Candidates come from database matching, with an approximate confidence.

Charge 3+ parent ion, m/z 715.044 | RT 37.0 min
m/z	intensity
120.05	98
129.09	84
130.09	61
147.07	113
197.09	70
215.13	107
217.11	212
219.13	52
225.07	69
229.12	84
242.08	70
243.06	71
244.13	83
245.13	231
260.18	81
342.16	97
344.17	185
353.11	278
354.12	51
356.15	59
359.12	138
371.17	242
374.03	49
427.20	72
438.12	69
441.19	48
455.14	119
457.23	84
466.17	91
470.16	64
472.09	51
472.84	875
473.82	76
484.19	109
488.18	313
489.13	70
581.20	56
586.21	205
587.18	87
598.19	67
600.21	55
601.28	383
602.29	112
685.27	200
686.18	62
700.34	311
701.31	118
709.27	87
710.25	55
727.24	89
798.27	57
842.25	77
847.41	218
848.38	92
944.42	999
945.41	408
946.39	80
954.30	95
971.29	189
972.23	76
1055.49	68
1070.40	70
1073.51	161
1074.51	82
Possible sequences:
#1 ELQINEDEVEPFVIEVLK | confident, 99%
Modified residues: none | Intensity explained: 72% | Source protein: Eukaryotic translation initiation factor 3 subunit M (eIF3m, Q7JVI3) | Protein positions: 301-318 | Organism: Drosophila melanogaster | Observed mass: 2142.110 Da
Fragment ions: 120.05 = immonium F, 129.09 = y1-H2O, 147.07 = y1, 215.13 = a2, 225.07 = b2-H2O, 242.08 = y2-H2O, 260.18 = y2, 342.16 = y3-NH3, 353.11 = b3-H2O, 359.12 = y3, 371.17 = b3, 466.17 = b4-H2O, 470.16 = y4-H2O, 472.84 = y8++, 484.19 = b4, 488.18 = y4, 489.13 = y4 isotope, 581.20 = b5-NH3, 598.19 = b5, 600.21 = b10++, 601.28 = y5, 602.29 = y5 isotope, 700.34 = y6, 701.31 = y6 isotope, 727.24 = b6, 842.25 = b7, 847.41 = y7, 848.38 = y7 isotope, 944.42 = y8, 945.41 = y8 isotope, 954.30 = b8-NH3, 971.29 = b8, 972.23 = b8 isotope, 1055.49 = y9-H2O, 1070.40 = b9, 1073.51 = y9, 1074.51 = y9 isotope

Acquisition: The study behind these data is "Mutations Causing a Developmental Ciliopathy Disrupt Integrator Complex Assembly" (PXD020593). The study's record names Drosophila melanogaster and Homo sapiens. Peptides were produced with trypsin as the protease. Instrument | Orbitrap Fusion. Expect fragment mass errors of up to 0.5 m/z.